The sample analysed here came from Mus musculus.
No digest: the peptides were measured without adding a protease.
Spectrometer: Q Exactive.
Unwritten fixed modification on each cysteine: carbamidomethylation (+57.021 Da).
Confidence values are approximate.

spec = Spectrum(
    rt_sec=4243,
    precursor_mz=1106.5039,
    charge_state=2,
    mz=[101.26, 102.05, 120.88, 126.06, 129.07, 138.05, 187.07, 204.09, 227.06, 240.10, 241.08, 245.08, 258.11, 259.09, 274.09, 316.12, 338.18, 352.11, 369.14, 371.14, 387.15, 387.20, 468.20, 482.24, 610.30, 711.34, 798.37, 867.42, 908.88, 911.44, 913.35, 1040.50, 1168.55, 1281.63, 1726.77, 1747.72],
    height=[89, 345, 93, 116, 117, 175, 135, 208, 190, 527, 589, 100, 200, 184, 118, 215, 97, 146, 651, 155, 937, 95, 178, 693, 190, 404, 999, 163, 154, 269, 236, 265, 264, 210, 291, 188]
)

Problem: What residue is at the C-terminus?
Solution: Residue: tyrosine (Y).

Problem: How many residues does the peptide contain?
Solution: Residue count: 19.

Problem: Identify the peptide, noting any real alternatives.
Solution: EQEVSDNELQELSTQGSRY
Confidence: very strong

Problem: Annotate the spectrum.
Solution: 338.18 -> y2+ | 482.24 -> y4+ | 610.30 -> y5+ | 711.34 -> y6+ | 798.37 -> y7+ | 911.44 -> y8+ | 1040.50 -> y9+ | 1168.55 -> y10+ | 1281.63 -> y11+ | 1726.77 -> y15+ | 258.11 -> b2+ | 387.15 -> b3+ | 240.10 -> b2-H2O+ | 241.08 -> b2-NH3+ | 369.14 -> b3-H2O+ | 468.20 -> b4-H2O+ | 913.35 -> b8-H2O+ | 102.05 -> a1+

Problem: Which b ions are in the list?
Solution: b2 and b3.

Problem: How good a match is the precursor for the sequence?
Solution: We calculate m/z 1106.5037, so the error is +0.2 ppm.